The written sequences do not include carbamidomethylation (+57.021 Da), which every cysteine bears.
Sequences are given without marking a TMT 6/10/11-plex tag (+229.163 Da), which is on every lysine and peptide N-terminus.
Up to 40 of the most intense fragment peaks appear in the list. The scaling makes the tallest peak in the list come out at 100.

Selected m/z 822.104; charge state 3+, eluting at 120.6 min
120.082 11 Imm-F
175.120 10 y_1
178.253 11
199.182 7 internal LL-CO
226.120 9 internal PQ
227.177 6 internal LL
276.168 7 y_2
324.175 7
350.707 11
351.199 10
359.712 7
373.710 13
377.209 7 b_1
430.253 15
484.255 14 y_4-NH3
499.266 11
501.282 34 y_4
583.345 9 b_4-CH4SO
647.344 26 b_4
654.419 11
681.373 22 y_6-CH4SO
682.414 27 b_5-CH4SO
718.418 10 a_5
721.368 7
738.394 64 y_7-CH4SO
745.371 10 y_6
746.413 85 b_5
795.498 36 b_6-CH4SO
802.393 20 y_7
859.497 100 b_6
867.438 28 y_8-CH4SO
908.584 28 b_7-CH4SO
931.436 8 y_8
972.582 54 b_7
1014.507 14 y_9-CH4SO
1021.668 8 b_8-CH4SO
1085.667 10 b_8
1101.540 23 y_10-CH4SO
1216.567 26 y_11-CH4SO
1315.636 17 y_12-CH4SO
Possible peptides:
#1 M[+15.9949]VNGVLLIVDSFEGPM[+15.9949]PQTR	99%
Modified residues: oxidation on M1 and oxidation on M16; Explained intensity: 88%; Bond coverage: 12 of 19; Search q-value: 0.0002; Neutral mass: 2463.290 Da

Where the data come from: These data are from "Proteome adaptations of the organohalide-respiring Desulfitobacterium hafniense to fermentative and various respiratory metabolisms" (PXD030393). Sampled organism(s): Desulfitobacterium hafniense DCB-2. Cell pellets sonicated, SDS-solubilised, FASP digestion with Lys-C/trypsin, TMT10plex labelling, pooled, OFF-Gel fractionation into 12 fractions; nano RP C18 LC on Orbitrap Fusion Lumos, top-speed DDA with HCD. Experimental condition: strain: DCB-2; material: cells; extract: OFF-Gel peptide fraction; fraction: 02. Proteolysis: trypsin. Spectra were acquired by HCD fragmentation; the instrument was Orbitrap Fusion Lumos.